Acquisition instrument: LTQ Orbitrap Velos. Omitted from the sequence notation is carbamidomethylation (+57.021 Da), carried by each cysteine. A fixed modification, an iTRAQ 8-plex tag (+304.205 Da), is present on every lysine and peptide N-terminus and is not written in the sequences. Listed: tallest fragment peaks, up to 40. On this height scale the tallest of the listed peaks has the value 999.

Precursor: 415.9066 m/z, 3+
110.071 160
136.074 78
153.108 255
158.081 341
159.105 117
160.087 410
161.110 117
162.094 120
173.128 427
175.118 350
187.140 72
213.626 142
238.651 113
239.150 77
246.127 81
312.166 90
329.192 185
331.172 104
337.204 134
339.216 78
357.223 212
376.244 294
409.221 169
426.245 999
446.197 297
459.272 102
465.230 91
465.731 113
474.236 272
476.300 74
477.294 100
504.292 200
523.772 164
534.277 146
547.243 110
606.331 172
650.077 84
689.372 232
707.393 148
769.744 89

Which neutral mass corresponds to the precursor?
That works out to 1244.698 Da: (m/z − 1.00728) × 3.

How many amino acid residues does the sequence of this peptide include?
A total of 9 residues.

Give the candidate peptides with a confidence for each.
1) ATETLPGPR [almost certain]

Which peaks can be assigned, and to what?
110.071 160 none
136.074 78 none
153.108 255 none
158.081 341 none
159.105 117 none
160.087 410 none
161.110 117 none
162.094 120 none
173.128 427 none
175.118 350 y1
187.140 72 none
213.626 142 y4(2+)
238.651 113 none
239.150 77 none
246.127 81 none
312.166 90 y3-17
329.192 185 y3
331.172 104 none
337.204 134 none
339.216 78 none
357.223 212 none
376.244 294 b1
409.221 169 y4-17
426.245 999 y4
446.197 297 none
459.272 102 none
465.230 91 none
465.731 113 none
474.236 272 none
476.300 74 none
477.294 100 b2
504.292 200 none
523.772 164 none
534.277 146 none
547.243 110 none
606.331 172 b3
650.077 84 none
689.372 232 b4-18
707.393 148 b4
769.744 89 none

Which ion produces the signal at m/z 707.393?
m/z 707.393 is identified as b4, representing the first 4 residues (ATET), charge 1+.

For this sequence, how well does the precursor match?
Error in ppm: -4.2 (calculated m/z 415.9083).

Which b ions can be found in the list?
b1, b2, b3 and b4.

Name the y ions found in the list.
y1, y3 and y4.